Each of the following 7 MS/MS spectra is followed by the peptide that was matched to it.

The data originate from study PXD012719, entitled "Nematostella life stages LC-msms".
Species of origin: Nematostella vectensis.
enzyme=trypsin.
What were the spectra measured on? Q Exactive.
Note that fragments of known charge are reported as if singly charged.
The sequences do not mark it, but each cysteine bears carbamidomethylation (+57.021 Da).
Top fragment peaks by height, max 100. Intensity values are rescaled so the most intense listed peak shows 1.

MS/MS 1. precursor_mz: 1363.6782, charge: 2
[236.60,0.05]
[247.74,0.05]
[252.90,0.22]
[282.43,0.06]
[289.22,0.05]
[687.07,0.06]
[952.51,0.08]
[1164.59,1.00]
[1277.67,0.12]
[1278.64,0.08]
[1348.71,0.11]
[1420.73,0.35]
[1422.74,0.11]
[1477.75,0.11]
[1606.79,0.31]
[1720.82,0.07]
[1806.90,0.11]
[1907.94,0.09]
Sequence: GIVQEEYTSLEEALPDSDVLYVTR - 0.90
Calculated mass: 2725.3334 Da; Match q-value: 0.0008; Source protein: Multifunctional protein CAD (NEMVEDRAFT_v1g189113, A7SF31)
Matched peaks:
1164.59 → y10
1606.79 → y14
1277.67 → y11
1477.75 → y13
1806.90 → y16
1348.71 → y12
1907.94 → y17
952.51 → y8
1278.64 → y22++

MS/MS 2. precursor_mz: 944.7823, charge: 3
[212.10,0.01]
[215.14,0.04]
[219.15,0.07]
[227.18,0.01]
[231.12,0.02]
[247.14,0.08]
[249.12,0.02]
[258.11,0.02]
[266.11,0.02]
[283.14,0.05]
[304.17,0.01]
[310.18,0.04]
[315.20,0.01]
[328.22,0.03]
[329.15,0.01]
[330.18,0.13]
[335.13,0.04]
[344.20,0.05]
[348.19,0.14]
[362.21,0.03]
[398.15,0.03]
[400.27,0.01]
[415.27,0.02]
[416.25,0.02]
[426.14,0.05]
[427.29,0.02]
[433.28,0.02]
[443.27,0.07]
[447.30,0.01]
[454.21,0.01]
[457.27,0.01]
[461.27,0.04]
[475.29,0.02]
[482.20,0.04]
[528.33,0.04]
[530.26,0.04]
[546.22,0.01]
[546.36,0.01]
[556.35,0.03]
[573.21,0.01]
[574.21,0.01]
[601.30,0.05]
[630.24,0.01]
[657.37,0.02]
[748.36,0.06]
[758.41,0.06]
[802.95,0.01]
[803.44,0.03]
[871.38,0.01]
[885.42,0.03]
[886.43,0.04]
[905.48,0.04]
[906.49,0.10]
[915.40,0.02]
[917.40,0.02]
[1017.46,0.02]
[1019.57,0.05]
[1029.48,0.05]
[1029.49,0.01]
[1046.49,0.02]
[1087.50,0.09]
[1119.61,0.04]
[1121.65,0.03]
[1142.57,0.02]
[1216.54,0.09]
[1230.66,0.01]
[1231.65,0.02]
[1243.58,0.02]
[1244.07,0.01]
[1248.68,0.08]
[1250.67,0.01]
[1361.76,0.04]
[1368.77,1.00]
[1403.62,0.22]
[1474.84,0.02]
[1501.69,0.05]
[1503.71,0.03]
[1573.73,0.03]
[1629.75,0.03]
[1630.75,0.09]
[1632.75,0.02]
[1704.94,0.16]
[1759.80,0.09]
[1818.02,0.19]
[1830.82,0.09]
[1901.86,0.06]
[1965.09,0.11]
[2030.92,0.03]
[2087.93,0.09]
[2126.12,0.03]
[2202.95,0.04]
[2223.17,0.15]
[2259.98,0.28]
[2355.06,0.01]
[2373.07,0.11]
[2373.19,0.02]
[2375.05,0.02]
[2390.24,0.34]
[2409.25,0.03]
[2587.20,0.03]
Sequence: VFTLLGDGEAAEGAVWEAMHFAGYYK - 0.99
Calculated mass: 2831.3265 Da; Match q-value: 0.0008; Source protein: transketolase (NEMVEDRAFT_v1g162417, A7RT86)
Matched peaks:
348.19 → b3
330.18 → b3-H2O
1087.50 → y9
1216.54 → y10
247.14 → b2
219.15 → a2
443.27 → b4-H2O
748.36 → y6
1501.69 → y12
601.30 → y5
530.26 → y4
461.27 → b4
310.18 → y2
1629.75 → y14
885.42 → y7
556.35 → b5-H2O
803.44 → b8
433.28 → a4
2355.06 → y22-NH3
871.38 → y15-NH3++

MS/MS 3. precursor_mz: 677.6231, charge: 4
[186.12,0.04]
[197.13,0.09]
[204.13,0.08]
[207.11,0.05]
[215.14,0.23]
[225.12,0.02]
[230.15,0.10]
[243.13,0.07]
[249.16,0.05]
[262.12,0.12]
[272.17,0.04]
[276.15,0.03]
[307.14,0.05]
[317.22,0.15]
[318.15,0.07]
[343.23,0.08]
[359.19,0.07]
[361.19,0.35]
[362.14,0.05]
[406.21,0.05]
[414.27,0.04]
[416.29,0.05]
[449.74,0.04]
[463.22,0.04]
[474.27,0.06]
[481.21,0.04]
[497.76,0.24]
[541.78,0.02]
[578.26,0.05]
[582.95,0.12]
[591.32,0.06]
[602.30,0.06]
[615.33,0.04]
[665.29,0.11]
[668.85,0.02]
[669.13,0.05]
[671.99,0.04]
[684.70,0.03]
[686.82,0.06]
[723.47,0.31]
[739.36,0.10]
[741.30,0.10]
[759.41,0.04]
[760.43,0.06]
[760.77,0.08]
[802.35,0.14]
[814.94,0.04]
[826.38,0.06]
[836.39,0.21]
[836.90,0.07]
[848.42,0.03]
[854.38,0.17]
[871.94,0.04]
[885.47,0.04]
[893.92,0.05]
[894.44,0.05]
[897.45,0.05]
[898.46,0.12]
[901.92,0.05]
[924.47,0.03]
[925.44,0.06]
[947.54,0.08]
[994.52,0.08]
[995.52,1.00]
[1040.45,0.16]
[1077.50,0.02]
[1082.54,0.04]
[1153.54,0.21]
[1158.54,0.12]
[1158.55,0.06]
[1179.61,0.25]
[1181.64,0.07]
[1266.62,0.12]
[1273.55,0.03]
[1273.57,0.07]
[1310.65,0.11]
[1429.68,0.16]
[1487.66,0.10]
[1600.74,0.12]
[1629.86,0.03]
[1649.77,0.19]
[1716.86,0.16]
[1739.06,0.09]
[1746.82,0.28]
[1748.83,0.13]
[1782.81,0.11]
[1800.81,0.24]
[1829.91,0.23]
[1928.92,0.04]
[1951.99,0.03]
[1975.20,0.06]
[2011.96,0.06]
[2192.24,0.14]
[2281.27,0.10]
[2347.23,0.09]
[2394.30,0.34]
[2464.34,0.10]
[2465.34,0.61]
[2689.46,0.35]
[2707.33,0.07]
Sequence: ELADSCGHVSVRPVLNLHPLVAPVK - 0.90
Calculated mass: 2706.4639 Da; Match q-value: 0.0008; Source protein: Anticodon-binding domain-containing protein (NEMVEDRAFT_v1g248273, A7SZW0)
Matched peaks:
2465.34 → y23
2394.30 → y22
723.47 → y7
1829.91 → b17-H2O
215.14 → a2
1716.86 → b16-H2O
2192.24 → y20
1739.06 → y16
2347.23 → b22-H2O
343.23 → y3
243.13 → b2
760.43 → y21+++
1975.20 → y18
578.26 → b11++
414.27 → y4
924.47 → b17++
225.12 → b2-H2O

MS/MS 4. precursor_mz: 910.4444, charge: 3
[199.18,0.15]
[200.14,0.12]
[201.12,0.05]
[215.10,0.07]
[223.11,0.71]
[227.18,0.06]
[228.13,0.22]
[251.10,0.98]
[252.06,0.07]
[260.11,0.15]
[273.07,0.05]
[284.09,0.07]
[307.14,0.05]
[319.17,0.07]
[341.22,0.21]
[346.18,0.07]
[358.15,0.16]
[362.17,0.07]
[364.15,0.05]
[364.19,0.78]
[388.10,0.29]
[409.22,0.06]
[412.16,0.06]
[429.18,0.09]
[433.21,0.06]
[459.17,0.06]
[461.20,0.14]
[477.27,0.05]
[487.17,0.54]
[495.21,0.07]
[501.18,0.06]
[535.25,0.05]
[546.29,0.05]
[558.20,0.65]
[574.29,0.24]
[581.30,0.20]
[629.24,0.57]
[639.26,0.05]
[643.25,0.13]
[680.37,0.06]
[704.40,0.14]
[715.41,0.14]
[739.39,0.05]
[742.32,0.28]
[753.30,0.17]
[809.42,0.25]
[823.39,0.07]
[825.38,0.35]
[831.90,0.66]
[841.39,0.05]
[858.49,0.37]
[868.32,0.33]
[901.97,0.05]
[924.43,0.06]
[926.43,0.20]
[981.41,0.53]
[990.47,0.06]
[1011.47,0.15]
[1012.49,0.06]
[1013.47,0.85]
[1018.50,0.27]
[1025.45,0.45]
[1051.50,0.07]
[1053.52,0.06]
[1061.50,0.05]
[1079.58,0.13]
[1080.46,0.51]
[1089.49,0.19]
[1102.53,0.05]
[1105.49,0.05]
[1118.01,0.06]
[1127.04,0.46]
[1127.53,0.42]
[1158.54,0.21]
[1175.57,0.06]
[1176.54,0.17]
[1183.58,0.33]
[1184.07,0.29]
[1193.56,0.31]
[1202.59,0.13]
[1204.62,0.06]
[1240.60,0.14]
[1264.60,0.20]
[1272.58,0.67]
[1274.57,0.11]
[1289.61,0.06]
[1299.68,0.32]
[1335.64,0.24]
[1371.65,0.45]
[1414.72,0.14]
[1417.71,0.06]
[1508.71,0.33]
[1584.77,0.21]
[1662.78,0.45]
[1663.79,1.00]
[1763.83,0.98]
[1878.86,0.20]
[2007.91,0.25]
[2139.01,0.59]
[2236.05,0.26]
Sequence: SYLLNIFDTPGHVNFSDEVTAAYR - 0.99
Calculated mass: 2728.3133 Da; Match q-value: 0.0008; Source protein: 116 kDa U5 small nuclear ribonucleoprotein component (NEMVEDRAFT_v1g189775, A7SGZ8)
Matched peaks:
1763.83 → y16
251.10 → b2
1013.47 → y18++
364.19 → b3
223.11 → a2
1272.58 → y11
831.90 → y15++
2139.01 → y19
1127.04 → y20++
1662.78 → y15
1371.65 → y12
1508.71 → y13
1183.58 → y21++
2236.05 → y20-NH3
809.42 → y7
2007.91 → y18-H2O
574.29 → b5-NH3
228.13 → int. LN
1158.54 → y10
341.22 → int. LLN
1878.86 → y17
581.30 → y5
1011.47 → y9
199.18 → int. LL-CO
704.40 → b6
461.20 → int. FDTP
200.14 → int. LN-CO
823.39 → y15-NH3++
346.18 → b3-H2O
924.43 → y8
680.37 → y6
227.18 → int. LL
409.22 → y3
1061.50 → y19-NH3++
477.27 → b4
201.12 → int. VT

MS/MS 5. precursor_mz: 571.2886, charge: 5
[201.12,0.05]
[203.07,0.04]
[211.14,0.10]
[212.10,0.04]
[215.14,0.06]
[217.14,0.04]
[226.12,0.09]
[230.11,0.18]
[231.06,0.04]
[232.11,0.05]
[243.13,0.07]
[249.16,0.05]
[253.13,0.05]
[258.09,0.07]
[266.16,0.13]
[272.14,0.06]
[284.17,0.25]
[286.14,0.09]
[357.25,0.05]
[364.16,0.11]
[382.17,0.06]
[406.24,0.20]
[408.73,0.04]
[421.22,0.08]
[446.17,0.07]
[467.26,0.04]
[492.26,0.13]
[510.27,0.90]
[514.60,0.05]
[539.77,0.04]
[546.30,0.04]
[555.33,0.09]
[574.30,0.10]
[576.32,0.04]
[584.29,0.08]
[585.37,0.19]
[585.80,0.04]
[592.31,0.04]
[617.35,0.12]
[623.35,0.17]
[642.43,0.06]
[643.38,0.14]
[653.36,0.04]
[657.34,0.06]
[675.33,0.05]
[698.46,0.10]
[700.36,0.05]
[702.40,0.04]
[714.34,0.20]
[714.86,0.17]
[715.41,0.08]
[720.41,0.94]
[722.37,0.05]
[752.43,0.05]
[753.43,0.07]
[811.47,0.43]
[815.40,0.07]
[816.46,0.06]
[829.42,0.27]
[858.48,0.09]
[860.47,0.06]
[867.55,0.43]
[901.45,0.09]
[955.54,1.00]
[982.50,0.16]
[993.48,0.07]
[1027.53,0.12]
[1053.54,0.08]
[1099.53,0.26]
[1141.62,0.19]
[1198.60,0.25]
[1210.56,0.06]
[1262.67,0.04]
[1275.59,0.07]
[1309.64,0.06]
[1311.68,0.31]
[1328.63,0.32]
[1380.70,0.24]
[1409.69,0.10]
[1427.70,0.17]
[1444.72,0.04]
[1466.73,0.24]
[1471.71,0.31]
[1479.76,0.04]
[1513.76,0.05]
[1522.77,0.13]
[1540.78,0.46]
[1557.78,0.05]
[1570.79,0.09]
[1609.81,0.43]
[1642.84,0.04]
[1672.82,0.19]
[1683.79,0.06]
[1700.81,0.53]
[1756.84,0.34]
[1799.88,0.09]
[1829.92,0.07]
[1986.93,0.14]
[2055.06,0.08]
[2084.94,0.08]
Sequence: TQGPGGIHQSHLDVLCVADFPLPEHK - 0.90
Calculated mass: 2851.4075 Da; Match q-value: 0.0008; Source protein: Uncharacterized protein (NEMVEDRAFT_v1g237598, A7SYK6)
Matched peaks:
720.41 → y6
510.27 → y4
1700.81 → b16
1540.78 → b15
1328.63 → b13
284.17 → y2
1672.82 → a16
230.11 → b2
1427.70 → b14
623.35 → y5
982.50 → y8
266.16 → y2-H2O
492.26 → y4-H2O
1522.77 → b15-H2O
364.16 → int. PEH
1409.69 → b14-H2O
574.30 → int. PLPEH
1799.88 → b17
1053.54 → y9
446.17 → int. CVAD
993.48 → b19++
1683.79 → b16-NH3
702.40 → y6-H2O
212.10 → b2-H2O

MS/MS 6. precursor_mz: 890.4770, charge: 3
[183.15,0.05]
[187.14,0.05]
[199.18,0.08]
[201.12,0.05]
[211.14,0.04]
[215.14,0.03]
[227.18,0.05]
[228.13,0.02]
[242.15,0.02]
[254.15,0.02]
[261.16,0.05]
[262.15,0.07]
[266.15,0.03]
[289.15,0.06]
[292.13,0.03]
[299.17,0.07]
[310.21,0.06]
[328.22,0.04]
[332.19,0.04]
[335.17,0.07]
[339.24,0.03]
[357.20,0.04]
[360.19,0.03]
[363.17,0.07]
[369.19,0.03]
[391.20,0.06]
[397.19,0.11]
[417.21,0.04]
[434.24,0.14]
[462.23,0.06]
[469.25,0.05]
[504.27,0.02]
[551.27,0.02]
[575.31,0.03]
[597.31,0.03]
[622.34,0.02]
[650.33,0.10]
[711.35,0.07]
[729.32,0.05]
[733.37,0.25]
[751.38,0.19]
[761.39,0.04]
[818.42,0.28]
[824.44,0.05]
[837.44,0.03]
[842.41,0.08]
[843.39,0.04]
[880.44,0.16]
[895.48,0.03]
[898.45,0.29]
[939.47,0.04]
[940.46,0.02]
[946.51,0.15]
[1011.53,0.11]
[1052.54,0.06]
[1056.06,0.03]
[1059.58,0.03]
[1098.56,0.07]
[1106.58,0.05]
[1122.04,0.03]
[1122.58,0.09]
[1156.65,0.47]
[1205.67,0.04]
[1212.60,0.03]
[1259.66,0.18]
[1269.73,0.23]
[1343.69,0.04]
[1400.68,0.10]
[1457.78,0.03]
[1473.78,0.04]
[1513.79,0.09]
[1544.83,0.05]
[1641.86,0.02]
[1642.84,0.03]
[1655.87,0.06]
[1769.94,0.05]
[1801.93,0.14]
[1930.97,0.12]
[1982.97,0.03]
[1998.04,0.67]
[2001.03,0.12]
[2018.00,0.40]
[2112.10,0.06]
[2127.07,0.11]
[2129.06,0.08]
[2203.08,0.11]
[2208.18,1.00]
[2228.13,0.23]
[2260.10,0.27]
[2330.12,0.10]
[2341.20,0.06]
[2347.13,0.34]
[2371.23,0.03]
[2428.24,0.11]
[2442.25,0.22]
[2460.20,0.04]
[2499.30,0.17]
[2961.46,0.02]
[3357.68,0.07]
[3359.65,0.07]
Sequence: VAAGYPLPMKQEDIPLKGWAIESR - 0.99
Calculated mass: 2668.4047 Da; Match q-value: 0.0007; Source protein: Propionyl-CoA carboxylase alpha chain, mitochondrial (NEMVEDRAFT_v1g171935, A7SLP5)
Matched peaks:
2208.18 → y19
1998.04 → y17
1156.65 → y10
818.42 → y7
1269.73 → y11
2499.30 → y22
946.51 → y8
434.24 → a5
1011.53 → b10-NH3
2428.24 → y21
1400.68 → b13
262.15 → y2
363.17 → int. AAGY
299.17 → b4
391.20 → y3
462.23 → b5
729.32 → int. PMKQED
1769.94 → y15
761.39 → y6
357.20 → int. PMK
575.31 → y5
1056.06 → y18++
339.24 → int. PLK
2371.23 → y20
1059.58 → y9
292.13 → int. AGY
504.27 → y4
242.15 → b3
1641.86 → y14

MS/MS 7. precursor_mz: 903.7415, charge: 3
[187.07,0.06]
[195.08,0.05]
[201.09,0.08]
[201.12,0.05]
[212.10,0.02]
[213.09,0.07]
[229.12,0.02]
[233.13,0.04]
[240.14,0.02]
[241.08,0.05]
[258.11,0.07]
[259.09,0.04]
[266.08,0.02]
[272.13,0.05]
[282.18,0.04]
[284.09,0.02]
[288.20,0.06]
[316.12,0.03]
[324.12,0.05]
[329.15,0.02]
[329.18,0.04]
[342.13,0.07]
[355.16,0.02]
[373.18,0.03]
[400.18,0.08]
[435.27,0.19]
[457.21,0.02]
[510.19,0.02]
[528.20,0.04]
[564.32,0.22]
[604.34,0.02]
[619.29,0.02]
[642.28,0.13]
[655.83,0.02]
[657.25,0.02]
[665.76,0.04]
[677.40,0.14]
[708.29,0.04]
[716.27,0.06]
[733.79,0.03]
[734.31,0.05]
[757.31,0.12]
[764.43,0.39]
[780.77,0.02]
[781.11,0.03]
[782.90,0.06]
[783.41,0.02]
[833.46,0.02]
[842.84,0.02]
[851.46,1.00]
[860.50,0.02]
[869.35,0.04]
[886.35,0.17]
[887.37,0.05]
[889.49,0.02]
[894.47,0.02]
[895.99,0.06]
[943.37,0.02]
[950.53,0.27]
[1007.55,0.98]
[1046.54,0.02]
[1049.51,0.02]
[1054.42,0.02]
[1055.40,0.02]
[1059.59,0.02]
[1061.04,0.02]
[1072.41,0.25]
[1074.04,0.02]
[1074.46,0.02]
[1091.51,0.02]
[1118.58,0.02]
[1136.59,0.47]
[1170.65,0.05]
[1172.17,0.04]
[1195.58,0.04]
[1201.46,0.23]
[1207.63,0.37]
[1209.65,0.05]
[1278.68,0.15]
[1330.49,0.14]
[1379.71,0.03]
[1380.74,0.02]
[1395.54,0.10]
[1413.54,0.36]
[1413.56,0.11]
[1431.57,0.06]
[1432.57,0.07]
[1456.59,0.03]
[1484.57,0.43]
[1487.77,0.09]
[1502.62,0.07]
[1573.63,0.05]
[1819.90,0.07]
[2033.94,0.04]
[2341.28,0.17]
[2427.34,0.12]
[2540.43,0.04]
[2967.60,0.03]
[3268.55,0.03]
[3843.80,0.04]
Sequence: VGDQGGQDEGEEETAAEGVSSLEFLR - 0.99
Calculated mass: 2708.2049 Da; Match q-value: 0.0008; Source protein: UV excision repair protein RAD23 (NEMVEDRAFT_v1g246958, A7SRL4)
Matched peaks:
851.46 → y7
1007.55 → y9
1136.59 → y10
1484.57 → b15-H2O
764.43 → y6
1207.63 → y11
1413.54 → b14-H2O
950.53 → y8
1072.41 → b11
1201.46 → b12
564.32 → y4
435.27 → y3
886.35 → b9
1278.68 → y12
1330.49 → b13
677.40 → y5
642.28 → b7
757.31 → b8
400.18 → b4
201.09 → int. AE
258.11 → int. AEG
1432.57 → b14 iso1
187.07 → int. EG
288.20 → y2
1431.57 → b14
241.08 → int. EE-H2O
1573.63 → b16
272.13 → b3
201.12 → int. SL
259.09 → int. EE
316.12 → int. EGE
373.18 → int. ETAA
1379.71 → y13
457.21 → b5
1054.42 → b11-H2O
1118.58 → y10-H2O
329.15 → int. AAEG
1055.40 → b11-NH3
833.46 → y7-H2O
943.37 → b10